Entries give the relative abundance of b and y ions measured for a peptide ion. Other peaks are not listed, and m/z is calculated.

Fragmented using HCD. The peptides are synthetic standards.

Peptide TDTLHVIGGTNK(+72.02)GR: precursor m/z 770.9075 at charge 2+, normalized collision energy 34
- 175.119 515 y1
- 217.082 123 b2
- 232.140 35 y2
- 318.130 144 b3
- 555.804 117 y10++
- 568.273 297 b5
- 667.341 273 b6
- 704.369 99 y6
- 761.390 474 y7
- 874.474 1000 y8
- 973.543 611 y9
- 1110.601 346 y10

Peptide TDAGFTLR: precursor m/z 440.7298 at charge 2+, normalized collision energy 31
- 175.119 165 y1
- 217.082 705 b2
- 268.663 15 y4++
- 288.119 82 b3
- 288.203 51 y2
- 297.174 3 y5++
- 332.692 1 y6++
- 345.140 18 b4
- 389.251 211 y3
- 390.206 7 y7++
- 492.209 7 b5
- 536.319 187 y4
- 593.257 1 b6
- 593.341 566 y5
- 664.378 1000 y6
- 706.341 1 b7
- 779.405 262 y7

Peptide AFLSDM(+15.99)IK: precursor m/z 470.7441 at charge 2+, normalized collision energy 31
- 147.113 130 y1
- 219.113 722 b2
- 260.197 70 y2
- 332.197 37 b3
- 361.691 52 y6++
- 407.232 66 y3
- 435.225 113 y7++
- 522.259 147 y4
- 609.291 881 y5
- 681.291 6 b6
- 722.375 1000 y6
- 869.444 49 y7

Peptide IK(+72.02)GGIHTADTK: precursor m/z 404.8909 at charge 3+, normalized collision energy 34
- 147.113 431 y1
- 248.160 1000 y2
- 314.207 122 b2
- 336.669 48 y6++
- 339.700 35 b6++
- 363.187 86 y3
- 371.229 23 b3
- 390.224 20 b7++
- 428.250 144 b4
- 434.225 88 y4
- 450.233 69 y9++
- 483.256 16 b9++
- 535.272 216 y5
- 541.334 52 b5
- 550.291 33 y10++
- 672.331 169 y6
- 678.393 18 b6
- 842.437 26 y8
- 899.458 95 y9

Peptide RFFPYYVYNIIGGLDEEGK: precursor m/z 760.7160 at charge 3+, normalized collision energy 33
- 147.113 64 y1
- 204.134 135 y2
- 274.653 29 b4++
- 333.177 136 y3
- 437.716 87 b6++
- 451.245 95 b3
- 462.219 129 y4
- 487.250 59 b7++
- 568.782 25 b8++
- 577.246 161 y5
- 682.345 92 b10++
- 690.330 50 y6
- 711.361 421 b5
- 747.352 238 y7
- 804.373 1000 y8
- 874.425 680 b6
- 917.457 654 y9
- 973.493 729 b7
- 974.486 458 b16++
- 1030.542 108 y10
- 1136.556 218 b8
- 1144.584 98 y11
- 1250.599 612 b9
- 1307.648 53 y12
- 1363.683 107 b10

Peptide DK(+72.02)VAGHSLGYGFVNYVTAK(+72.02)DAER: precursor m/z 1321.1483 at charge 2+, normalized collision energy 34
- 175.119 676 y1
- 316.150 875 b2
- 375.199 763 y3
- 415.219 359 b3
- 490.226 308 y4
- 543.277 117 b5
- 680.336 653 b6
- 690.342 243 y5
- 761.379 298 y6
- 767.368 815 b7
- 862.427 800 y7
- 880.452 201 b8
- 937.474 324 b9
- 961.495 347 y8
- 1050.013 249 y18++
- 1100.537 245 b10
- 1124.558 385 y9
- 1238.601 639 y10
- 1304.627 377 b12
- 1337.670 541 y11
- 1403.695 140 b13
- 1484.738 296 y12
- 1541.759 1000 y13
- 1704.823 339 y14
- 1761.844 896 y15
- 1779.870 134 b16
- 1874.928 425 y16
- 1961.960 440 y17

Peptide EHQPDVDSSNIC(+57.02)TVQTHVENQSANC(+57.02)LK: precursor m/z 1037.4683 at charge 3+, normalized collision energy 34
- 147.113 95 y1
- 267.109 1000 b2
- 395.167 678 b3
- 420.228 145 y3
- 692.340 101 y6
- 820.398 106 y7
- 934.441 105 y8
- 1063.484 196 y9
- 1162.552 187 y10
- 1299.611 125 y11
- 1358.619 138 y24++
- 1400.659 110 y12
- 1888.864 89 y16

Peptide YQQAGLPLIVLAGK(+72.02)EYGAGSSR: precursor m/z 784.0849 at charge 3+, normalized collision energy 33
- 136.073 327 Imm-Y
- 175.119 257 y1
- 262.151 53 y2
- 292.129 182 b2
- 349.183 58 y3
- 406.204 194 y4
- 420.188 78 b3
- 477.242 140 y5
- 491.225 65 b4
- 513.746 41 y9++
- 534.263 412 y6
- 548.246 35 b5
- 661.330 276 b6
- 697.326 529 y7
- 740.394 54 y14++
- 758.383 60 b7
- 826.369 453 y8
- 827.464 16 b15++
- 871.467 421 b8
- 984.551 326 b9
- 1026.485 185 y9
- 1083.506 1000 y10
- 1083.620 90 b10
- 1154.544 700 y11
- 1267.628 296 y12
- 1366.696 152 y13
- 1479.780 36 y14

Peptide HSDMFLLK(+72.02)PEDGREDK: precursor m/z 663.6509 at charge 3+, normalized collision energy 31
- 147.113 230 y1
- 225.098 67 b2
- 262.140 171 y2
- 302.656 45 y5++
- 340.125 28 b3
- 471.166 51 b4
- 473.217 217 y8++
- 547.283 311 y4
- 573.275 13 y9++
- 604.305 81 y5
- 618.234 241 b5
- 629.817 26 y10++
- 635.810 62 b10++
- 719.332 135 y6
- 731.318 241 b6
- 825.414 5 y13++
- 844.402 425 b7
- 848.374 154 y7
- 945.427 1000 y8
- 1044.518 20 b8
- 1145.543 70 y9
- 1258.627 8 y10
- 1649.820 11 y13

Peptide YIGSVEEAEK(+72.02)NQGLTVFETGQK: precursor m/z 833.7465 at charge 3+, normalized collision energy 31
- 147.113 406 y1
- 275.171 15 y2
- 277.155 231 b2
- 332.193 341 y3
- 334.176 113 b3
- 421.208 103 b4
- 433.241 409 y4
- 520.277 165 b5
- 540.290 31 y10++
- 562.283 239 y5
- 646.804 39 b11++
- 649.319 100 b6
- 709.352 1000 y6
- 710.833 38 b12++
- 739.344 69 b13++
- 761.399 42 y13++
- 778.362 13 b7
- 808.420 523 y7
- 825.920 91 y14++
- 846.410 27 b15++
- 849.399 32 b8
- 909.468 859 y8
- 969.478 13 b17++
- 978.441 146 b9
- 1022.552 141 y9
- 1079.573 615 y10
- 1178.558 80 b10
- 1321.675 202 y12
- 1420.659 12 b12
- 1650.833 14 y14

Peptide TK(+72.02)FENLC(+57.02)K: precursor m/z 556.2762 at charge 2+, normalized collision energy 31
- 147.113 639 y1
- 302.171 1000 b2
- 307.143 39 y2
- 449.239 338 b3
- 505.752 58 y7++
- 578.282 30 b4
- 692.325 72 b5
- 810.381 21 y6

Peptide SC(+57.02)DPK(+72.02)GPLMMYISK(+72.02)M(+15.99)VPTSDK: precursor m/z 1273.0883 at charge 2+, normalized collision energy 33
- 147.113 97 y1
- 262.140 62 y2
- 349.172 114 y3
- 450.219 102 y4
- 547.272 1000 y5
- 646.341 181 y6
- 717.287 124 b6
- 793.376 122 y7
- 1080.524 216 y9
- 1193.608 66 y10
- 1487.712 66 y12